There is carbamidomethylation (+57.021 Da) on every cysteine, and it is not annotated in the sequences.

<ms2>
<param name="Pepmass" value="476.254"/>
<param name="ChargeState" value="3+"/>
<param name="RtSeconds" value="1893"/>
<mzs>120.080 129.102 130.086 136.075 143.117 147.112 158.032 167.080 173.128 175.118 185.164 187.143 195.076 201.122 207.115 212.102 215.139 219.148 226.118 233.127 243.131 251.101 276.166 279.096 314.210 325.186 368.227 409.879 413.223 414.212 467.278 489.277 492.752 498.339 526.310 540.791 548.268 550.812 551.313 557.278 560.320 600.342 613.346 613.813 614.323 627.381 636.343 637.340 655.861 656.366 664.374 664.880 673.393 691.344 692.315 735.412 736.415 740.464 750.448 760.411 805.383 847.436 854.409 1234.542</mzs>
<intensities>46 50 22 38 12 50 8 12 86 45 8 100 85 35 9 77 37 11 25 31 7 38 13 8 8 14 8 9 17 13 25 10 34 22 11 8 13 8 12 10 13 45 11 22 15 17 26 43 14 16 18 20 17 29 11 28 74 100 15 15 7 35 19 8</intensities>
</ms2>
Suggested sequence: SLLEHSFSIHTR
Confidence in the match: 99%
Molecular formula: C63H99N19O19
Calculated monoisotopic mass: 1425.7365 Da
Protein: Uncharacterized helicase C28H8.3 (C28H8.3, Q09475)
Protein positions: 1422-1433
Species: Caenorhabditis elegans
Neutral mass: 1425.740 Da
Order not fixed by the main ion series: S1-L2
Ions assigned: 175.118 = y(1)+; 276.166 = y(2)+; 413.223 = y(3)+; 207.115 = y(3)++; 526.310 = y(4)+; 613.346 = y(5)+; 760.411 = y(6)+; 847.436 = y(7)+; 492.752 = y(8)++; 557.278 = y(9)++; 613.813 = y(10)++; 201.122 = b(2)+; 314.210 = b(3)+; 548.268 = y(9)-H2O++; 173.128 = a(2)+; 120.080 = imm. F

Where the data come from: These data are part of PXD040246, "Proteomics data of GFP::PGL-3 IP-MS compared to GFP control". This sample is of Caenorhabditis elegans origin. Sample conditions: material: embryos; treatment: heat stress (26 °C); extract: GFP-Trap immunoprecipitation. The proteins underwent trypsin digestion. Acquisition details: instrument Orbitrap Exploris 480, fragmentation HCD.